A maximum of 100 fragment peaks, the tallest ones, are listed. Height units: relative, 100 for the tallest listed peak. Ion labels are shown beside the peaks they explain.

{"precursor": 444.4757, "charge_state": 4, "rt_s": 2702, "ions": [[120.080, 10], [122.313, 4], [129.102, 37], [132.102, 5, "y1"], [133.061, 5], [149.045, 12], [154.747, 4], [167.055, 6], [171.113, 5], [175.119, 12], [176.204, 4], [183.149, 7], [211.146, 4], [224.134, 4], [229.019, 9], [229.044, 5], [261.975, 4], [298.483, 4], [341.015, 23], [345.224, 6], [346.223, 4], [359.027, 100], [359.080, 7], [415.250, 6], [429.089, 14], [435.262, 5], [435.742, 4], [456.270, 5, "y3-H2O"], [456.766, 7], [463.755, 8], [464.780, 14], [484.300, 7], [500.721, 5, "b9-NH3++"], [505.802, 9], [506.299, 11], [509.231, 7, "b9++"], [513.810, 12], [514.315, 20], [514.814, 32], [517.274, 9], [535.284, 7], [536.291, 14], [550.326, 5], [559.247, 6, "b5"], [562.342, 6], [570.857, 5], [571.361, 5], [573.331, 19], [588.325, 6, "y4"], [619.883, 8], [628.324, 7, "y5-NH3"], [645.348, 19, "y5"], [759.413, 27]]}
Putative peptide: KNNSDKDQSLGNWRI - good, 90%
Formula: C74H119N25O26
Calculated monoisotopic mass: 1773.8758 Da
Precursor mass error: -1.2 ppm
Explained intensity: 10%
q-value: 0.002
Protein match: Lamin-B2 (LMNB2, Q03252)
Organism: Homo sapiens
Precursor neutral mass: 1773.874 Da

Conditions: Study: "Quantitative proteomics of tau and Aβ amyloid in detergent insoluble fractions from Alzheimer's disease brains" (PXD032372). The material is from Homo sapiens. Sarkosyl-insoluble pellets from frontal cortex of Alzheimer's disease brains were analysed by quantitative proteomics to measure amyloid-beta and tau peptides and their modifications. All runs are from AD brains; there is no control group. Recorded for this sample: material: frontal cortex; clinical group: Alzheimer's disease. The proteins were cleaved with Lys-N. Run on Orbitrap Eclipse, fragmented with HCD.